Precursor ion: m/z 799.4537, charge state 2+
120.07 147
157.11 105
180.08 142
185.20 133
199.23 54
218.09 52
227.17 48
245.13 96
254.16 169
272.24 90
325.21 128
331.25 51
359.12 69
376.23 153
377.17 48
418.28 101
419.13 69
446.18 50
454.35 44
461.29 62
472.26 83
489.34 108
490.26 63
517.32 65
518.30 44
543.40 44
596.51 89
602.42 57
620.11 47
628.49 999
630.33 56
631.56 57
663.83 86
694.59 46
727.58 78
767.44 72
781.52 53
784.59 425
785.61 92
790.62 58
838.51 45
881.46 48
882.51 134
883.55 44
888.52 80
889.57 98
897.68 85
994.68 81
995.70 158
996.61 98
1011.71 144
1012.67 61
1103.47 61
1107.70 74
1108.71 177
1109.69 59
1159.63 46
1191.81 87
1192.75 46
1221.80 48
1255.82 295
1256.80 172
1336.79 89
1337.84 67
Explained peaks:
  218.09 y2+ +AK
  331.25 y3+ +L
  418.28 y4+ +S
  517.32 y5+ +V
  727.58 y7+ +PL
  784.59 y8+ +G
  897.68 y9+ +I
  1011.71 y10+ +N
  1255.82 y12+ +PM(ox)
  628.49 y12++
  663.83 y13++ +A
  185.20 b2+ +AL
  272.24 b3+ +S
  994.68 y10-NH3+
  254.16 b3-H2O+
  325.21 b4-H2O+
  157.11 a2+
  790.62 precursor-H2O++
  785.61 y8+ isotope
  1012.67 y10+ isotope
  1256.80 y12+ isotope
Best candidate: ALSAPM(ox)NIGPLVSLAK, probability 99%
PTMs: oxidation on M6; Molecular formula: C71H124N18O21S; Monoisotopic mass: 1596.8909 Da; Precursor mass error: +1.2 ppm; Bond coverage: 11 of 15; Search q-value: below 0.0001; Organism: Toxoplasma gondii; Order not shown by the fragments: A1-L2, P5-M6, P10-L11, A15-K16

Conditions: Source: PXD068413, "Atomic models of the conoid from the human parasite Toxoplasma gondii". Origin (species): Toxoplasma gondii. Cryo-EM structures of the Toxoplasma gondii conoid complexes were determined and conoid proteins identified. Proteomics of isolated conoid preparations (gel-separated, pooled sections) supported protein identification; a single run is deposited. Proteins were subjected to digestion with trypsin. Recorded on Orbitrap Eclipse. MS2 resolution: low (0.5 m/z tolerance).